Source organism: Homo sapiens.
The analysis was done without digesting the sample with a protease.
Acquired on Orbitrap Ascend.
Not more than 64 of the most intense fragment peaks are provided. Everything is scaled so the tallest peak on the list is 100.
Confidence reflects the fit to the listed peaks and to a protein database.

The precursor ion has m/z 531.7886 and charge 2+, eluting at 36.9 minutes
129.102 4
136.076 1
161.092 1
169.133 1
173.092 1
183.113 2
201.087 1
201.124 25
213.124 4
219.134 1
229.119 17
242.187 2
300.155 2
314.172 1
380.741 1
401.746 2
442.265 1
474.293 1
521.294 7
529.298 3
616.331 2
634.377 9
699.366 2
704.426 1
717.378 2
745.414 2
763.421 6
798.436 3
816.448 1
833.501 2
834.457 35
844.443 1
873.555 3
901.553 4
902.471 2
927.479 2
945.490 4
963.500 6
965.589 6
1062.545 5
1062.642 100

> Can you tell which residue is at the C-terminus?
That is valine (V).

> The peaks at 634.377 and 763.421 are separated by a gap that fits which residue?
The gap amounts to 129.044; the matching residue is glutamate (E) at residue mass 129.043.

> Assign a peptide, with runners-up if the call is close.
VEAELKSSTV [98%]

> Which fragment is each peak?
173.092 int(EA-CO) | 201.087 int(EA) | 201.124 a2 | 219.134 y2 | 229.119 b2 | 242.187 int(LK) | 300.155 b3 | 314.172 int(AEL) | 442.265 int(AELK) | 521.294 y5 | 634.377 y6 | 745.414 y7-H2O | 763.421 y7 | 816.448 y8-H2O | 834.457 y8 | 844.443 b8 | 927.479 b9-H2O | 945.490 b9 | 963.500 y9

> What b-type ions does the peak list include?
b2, b3, b8 and b9.

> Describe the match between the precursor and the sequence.
The calculated value is m/z 531.7875, and the resulting error is +2.1 ppm.